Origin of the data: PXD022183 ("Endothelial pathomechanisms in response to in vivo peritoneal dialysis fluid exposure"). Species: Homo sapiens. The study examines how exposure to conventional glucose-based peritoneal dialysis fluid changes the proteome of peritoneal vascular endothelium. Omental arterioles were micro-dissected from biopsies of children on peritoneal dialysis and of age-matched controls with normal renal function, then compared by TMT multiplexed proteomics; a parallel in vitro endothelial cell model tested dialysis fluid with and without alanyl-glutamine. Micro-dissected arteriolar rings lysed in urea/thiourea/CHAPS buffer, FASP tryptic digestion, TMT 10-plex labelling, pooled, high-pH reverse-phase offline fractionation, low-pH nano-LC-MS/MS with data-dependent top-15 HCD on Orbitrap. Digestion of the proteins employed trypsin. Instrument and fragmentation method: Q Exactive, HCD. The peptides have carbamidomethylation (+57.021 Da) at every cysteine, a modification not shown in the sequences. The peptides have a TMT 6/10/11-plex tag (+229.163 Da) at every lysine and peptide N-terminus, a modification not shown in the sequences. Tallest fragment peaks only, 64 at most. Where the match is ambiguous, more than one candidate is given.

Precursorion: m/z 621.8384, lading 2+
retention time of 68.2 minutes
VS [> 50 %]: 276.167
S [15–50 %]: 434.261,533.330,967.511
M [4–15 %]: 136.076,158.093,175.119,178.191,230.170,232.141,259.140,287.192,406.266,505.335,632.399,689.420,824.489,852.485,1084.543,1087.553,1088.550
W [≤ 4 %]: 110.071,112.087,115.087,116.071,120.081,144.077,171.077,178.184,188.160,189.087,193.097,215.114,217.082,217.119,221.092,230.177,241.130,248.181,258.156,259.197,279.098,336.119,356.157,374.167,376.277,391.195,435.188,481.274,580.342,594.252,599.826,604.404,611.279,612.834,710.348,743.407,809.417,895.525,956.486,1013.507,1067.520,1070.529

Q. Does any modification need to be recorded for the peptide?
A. No modifications to list.

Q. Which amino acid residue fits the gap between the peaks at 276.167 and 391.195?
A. Difference 115.028, in line with aspartate (D) (residue mass 115.027).

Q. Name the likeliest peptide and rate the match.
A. GFVVGYDTR, probability 99%

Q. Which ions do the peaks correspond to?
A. 276.167 -> y2; 533.330 -> b3; 967.511 -> b7; 434.261 -> b2; 175.119 -> y1; 689.420 -> b5; 632.399 -> b4; 230.170 -> intact tag; 259.140 -> y2-NH3; 505.335 -> a3; 406.266 -> a2; 287.192 -> b1; 136.076 -> immonium Y; 158.093 -> y1-NH3; 824.489 -> a6; 852.485 -> b6; 604.404 -> a4; 710.348 -> y6; 611.279 -> y5; 258.156 -> y2-H2O; 374.167 -> y3-NH3; 809.417 -> y7; 956.486 -> y8; 259.197 -> a1; 120.081 -> immonium F; 217.082 -> int. DT; 112.087 -> immonium R-NH3; 221.092 -> int. GY; 336.119 -> int. GYD; 594.252 -> y5-NH3; 193.097 -> int. GY-CO; 391.195 -> y3; 279.098 -> int. YD; 435.188 -> int. VGYD; 612.834 -> prec-H2O^2+; 189.087 -> int. DT-CO

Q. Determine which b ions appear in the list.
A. b1, b2, b3, b4, b5, b6 and b7.

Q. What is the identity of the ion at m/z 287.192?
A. m/z 287.192 corresponds to b1, i.e. the first residue (G), charge 1+.